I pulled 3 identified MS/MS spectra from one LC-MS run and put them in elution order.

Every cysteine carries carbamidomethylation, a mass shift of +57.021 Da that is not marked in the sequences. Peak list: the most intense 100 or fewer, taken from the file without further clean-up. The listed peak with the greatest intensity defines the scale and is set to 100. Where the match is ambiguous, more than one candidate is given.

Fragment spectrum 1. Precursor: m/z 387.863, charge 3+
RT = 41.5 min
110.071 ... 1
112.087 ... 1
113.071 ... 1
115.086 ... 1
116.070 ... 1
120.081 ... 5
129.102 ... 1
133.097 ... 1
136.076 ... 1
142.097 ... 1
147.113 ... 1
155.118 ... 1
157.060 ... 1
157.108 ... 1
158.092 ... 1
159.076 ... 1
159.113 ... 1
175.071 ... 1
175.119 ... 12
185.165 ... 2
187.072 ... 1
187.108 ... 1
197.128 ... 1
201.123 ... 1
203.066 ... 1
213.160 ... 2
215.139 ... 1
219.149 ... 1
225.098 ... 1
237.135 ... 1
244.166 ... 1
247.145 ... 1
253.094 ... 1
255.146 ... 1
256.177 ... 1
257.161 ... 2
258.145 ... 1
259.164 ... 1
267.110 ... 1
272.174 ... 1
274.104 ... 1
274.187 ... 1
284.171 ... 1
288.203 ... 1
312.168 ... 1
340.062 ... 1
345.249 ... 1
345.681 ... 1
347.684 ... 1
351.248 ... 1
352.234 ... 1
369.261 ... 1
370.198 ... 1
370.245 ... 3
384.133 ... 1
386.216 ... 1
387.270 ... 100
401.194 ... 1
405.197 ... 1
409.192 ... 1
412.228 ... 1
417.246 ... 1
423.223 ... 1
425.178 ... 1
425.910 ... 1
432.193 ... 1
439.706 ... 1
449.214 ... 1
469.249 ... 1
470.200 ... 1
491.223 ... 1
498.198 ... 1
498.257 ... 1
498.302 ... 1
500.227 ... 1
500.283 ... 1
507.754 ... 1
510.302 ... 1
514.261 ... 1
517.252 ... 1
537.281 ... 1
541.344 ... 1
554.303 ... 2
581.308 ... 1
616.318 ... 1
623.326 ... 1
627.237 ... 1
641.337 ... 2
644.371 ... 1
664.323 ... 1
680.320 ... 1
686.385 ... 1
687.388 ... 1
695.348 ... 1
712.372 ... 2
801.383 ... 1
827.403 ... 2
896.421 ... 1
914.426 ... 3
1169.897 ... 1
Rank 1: FVSDASHELR selected as M+1 (confident)
Modifications: none; Monoisotopic mass: 1159.5622 Da; Stretches of unproven order: F1-V2
Marked peaks: 110.071: immonium H; 112.087: immonium R-NH3; 120.081: immonium F; 157.108: y1-H2O; 158.092: y1-NH3; 159.076: internal AS; 159.113: internal VS-CO; 175.071: internal SD-CO; 175.119: y1; 187.072: internal DA; 187.108: internal VS; 203.066: internal SD; 219.149: a2; 225.098: internal SH; 247.145: b2; 267.110: internal HE; 274.104: internal SDA; 288.203: y2; 312.168: y5-H2O 2+; 347.684: y6-H2O 2+; 405.197: y7-H2O 2+; 417.246: y3; 425.178: internal ASHE; 537.281: y4-NH3; 554.303: y4; 623.326: y5-H2O; 641.337: y5; 695.348: y6-NH3; 712.372: y6; 827.403: y7; 896.421: y8-H2O; 914.426: y8

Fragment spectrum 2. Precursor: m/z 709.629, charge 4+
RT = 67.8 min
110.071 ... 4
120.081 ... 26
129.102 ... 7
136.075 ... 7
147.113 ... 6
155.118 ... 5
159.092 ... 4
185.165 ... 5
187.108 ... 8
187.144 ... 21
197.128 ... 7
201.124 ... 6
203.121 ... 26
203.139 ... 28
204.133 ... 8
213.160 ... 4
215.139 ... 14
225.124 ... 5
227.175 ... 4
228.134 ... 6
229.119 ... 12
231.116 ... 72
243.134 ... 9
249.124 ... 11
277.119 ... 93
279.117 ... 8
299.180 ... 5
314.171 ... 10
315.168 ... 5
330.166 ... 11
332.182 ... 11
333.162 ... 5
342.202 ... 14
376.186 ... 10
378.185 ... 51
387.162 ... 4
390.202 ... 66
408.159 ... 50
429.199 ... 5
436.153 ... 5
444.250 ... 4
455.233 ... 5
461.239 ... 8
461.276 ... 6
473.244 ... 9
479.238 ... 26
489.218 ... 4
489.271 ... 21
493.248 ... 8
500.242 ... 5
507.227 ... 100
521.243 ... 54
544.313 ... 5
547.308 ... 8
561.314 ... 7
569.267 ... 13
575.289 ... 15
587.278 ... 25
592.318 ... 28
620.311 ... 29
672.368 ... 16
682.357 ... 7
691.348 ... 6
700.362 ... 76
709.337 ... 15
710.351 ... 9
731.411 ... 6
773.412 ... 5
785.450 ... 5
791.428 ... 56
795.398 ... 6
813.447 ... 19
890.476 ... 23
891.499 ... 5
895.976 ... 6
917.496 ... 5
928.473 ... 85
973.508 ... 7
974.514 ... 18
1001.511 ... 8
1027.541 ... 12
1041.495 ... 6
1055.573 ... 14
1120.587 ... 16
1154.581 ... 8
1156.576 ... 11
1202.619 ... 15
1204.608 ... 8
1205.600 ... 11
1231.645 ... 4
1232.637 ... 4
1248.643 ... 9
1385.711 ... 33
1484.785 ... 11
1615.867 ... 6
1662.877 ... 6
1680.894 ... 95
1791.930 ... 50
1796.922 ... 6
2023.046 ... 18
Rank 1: RDDLSLIDVQPVVHQTEVPFTIEGK (confident)
Modifications: none; Monoisotopic mass: 2834.4814 Da; Stretches of unproven order: R1-D3, P11-V12, T16-E17, P19-F20, T21-E23
Marked peaks: 110.071: immonium H; 120.081: immonium F; 129.102: y1-H2O; 147.113: y1; 187.108: y2-NH3; 204.133: y2; 315.168: y3-H2O; 330.166: internal TEV; 342.202: internal LID; 387.162: b3; 500.242: b4; 547.308: y5; 561.314: internal PVVHQ; 569.267: b5-H2O; 587.278: b5; 672.368: a6; 682.357: b18 3+; 700.362: b6; 773.412: y7-H2O; 785.450: a7; 791.428: y7; 813.447: b7; 895.976: y16-H2O 2+; 928.473: b8; 973.508: b17 2+; 1027.541: b9; 1120.587: y10; 1248.643: y11; 1385.711: y12; 1484.785: y13; 1662.877: y15-H2O; 1680.894: y15; 1791.930: y16-NH3; 2023.046: y18

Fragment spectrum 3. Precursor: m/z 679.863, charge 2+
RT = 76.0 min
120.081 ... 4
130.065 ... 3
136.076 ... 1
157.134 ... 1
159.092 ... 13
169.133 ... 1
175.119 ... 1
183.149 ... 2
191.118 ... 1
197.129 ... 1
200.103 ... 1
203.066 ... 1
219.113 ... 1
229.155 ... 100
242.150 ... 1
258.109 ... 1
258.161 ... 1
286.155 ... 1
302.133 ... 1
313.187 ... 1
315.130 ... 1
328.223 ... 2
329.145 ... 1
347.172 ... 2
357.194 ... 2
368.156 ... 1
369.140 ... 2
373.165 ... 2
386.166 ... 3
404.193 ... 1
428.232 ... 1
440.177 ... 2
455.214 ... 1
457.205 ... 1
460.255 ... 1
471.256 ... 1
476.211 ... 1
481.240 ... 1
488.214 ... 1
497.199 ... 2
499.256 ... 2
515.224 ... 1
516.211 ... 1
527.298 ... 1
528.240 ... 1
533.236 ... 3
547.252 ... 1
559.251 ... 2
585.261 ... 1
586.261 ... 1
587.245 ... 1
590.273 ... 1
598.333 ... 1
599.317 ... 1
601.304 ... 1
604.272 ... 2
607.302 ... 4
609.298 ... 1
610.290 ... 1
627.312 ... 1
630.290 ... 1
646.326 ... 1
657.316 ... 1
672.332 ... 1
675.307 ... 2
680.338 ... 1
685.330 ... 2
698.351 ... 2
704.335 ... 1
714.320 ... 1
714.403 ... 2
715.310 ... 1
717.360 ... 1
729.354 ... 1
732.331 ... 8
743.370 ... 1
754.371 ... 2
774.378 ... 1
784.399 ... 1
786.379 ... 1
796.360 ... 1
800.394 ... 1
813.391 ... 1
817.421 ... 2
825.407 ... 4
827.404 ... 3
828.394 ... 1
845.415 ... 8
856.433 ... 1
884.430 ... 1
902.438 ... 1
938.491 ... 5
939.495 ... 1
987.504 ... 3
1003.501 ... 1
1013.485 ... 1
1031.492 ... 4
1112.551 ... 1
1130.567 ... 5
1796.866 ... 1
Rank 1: FAQGEAAGIWVPL (fairly confident)
Modifications: none; Monoisotopic mass: 1357.7030 Da; Stretches of unproven order: F1-A2, P12-L13
Marked peaks: 120.081: immonium F; 159.092: immonium W; 169.133: internal VP-CO; 191.118: a2; 197.129: internal VP; 200.103: internal AQ; 219.113: b2; 229.155: y2; 242.150: internal AGI; 258.109: internal GEA; 258.161: internal WV-CO; 286.155: internal WV; 313.187: internal AAGI; 315.130: internal QGE; 328.223: y3; 329.145: internal GEAA; 347.172: b3; 357.194: internal GIW; 386.166: internal AQGE; 404.193: b4; 428.232: internal AGIW; 515.224: b5-H2O; 516.211: b5-NH3; 533.236: b5; 586.261: b6-H2O; 587.245: b6-NH3; 604.272: b6; 675.307: b7; 704.335: a8; 714.320: b8-H2O; 715.310: b8-NH3; 732.331: b8; 817.421: a9; 827.404: b9-H2O; 828.394: b9-NH3; 845.415: b9; 1003.501: a10; 1013.485: b10-H2O; 1031.492: b10; 1112.551: b11-H2O; 1130.567: b11

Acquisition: Digestion enzyme: trypsin. Which instrument? Orbitrap Exploris 480.